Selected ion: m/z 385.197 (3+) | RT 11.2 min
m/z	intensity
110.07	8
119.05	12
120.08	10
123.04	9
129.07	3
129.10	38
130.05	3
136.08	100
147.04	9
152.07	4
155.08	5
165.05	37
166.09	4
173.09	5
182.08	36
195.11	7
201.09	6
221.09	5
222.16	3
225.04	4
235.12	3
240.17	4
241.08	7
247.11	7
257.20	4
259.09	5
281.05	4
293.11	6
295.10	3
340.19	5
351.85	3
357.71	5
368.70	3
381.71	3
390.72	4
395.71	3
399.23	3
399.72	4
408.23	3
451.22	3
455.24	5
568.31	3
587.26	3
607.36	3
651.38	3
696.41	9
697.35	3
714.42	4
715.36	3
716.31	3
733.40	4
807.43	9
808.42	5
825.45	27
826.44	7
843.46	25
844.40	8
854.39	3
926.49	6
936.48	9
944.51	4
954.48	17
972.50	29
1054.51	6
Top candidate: KKKEAEEEY
Estimated probability: 99%
Modifications: none | Elemental formula: C50H80N12O19 | Intensity explained: 55% | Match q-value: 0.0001 | From protein: Putative RNA-binding protein Luc7-like 1 (LUC7L, Q9NQ29) | Residues: 165-173
Peak assignments:
110.07	8	?
119.05	12	?
120.08	10	?
123.04	9	?
129.07	3	?
129.10	38	b2^2+
130.05	3	?
136.08	100	imm. Y
147.04	9	?
152.07	4	?
155.08	5	?
165.05	37	?
166.09	4	?
173.09	5	int(EA-28)
182.08	36	y1
195.11	7	?
201.09	6	int(EA)
221.09	5	?
222.16	3	?
225.04	4	?
235.12	3	?
240.17	4	b2-17
241.08	7	int(EE-18)
247.11	7	?
257.20	4	b2
259.09	5	int(EE)
281.05	4	?
293.11	6	y2-18
295.10	3	?
340.19	5	?
351.85	3	?
357.71	5	b6^2+
368.70	3	?
381.71	3	?
390.72	4	?
395.71	3	?
399.23	3	?
399.72	4	?
408.23	3	?
451.22	3	?
455.24	5	?
568.31	3	?
587.26	3	?
607.36	3	?
651.38	3	?
696.41	9	b6-18
697.35	3	?
714.42	4	b6
715.36	3	?
716.31	3	?
733.40	4	?
807.43	9	?
808.42	5	?
825.45	27	b7-18
826.44	7	b7-17
843.46	25	b7
844.40	8	?
854.39	3	?
926.49	6	?
936.48	9	?
944.51	4	a8
954.48	17	?
972.50	29	b8
1054.51	6	?

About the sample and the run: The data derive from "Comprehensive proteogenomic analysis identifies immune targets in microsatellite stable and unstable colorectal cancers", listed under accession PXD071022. Organism(s): Homo sapiens. Recorded for this sample: material: primary tumor tissue (colon); clinical group: colorectal adenocarcinoma; extract: HLA class I peptides (W6/32 immunoprecipitation). No protease was added before measurement. Instrument for these spectra: Orbitrap Ascend.